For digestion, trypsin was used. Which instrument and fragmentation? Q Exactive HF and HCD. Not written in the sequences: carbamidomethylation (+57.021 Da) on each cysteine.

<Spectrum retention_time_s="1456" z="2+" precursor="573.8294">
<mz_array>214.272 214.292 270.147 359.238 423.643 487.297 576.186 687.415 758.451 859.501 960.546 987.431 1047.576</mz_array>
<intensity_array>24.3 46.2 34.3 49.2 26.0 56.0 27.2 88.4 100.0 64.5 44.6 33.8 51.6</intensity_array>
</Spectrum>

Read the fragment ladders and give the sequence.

The precursor at m/z 573.8294, charge 2+, has a neutral mass of 1145.644 Da.

y ions read from the C-terminal end; the starting point is water plus a proton (19.018):
y 359.238: +340.220 = an unresolved gap
y 487.297: +128.059 = Q
y 687.415: +200.118 = tentatively L/I + S, or T + V, order unknown
y 758.451: +71.036 = A
y 859.501: +101.050 = T
y 960.546: +101.045 = T
y 1047.576: +87.030 = S
Gap between the last y ion and the whole peptide (MH+): 99.08 = V

Reading, N- to C-terminus: VSTTA[200.118]Q[340.220] (unresolved stretches are given as masses).

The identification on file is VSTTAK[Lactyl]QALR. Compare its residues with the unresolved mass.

Gap 200.118 -> K[Lactyl] (200.116)
Gap 340.220 -> ALR (340.222)
Whole peptide: calculated 1145.640 Da, measured 1145.644.

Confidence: 0.90
Explained peaks: b3-H2O at 270.147, y3 at 359.238, y4 at 487.297, y5 at 687.415, y6 at 758.451, y7 at 859.501, y8 at 960.546, y9 at 1047.576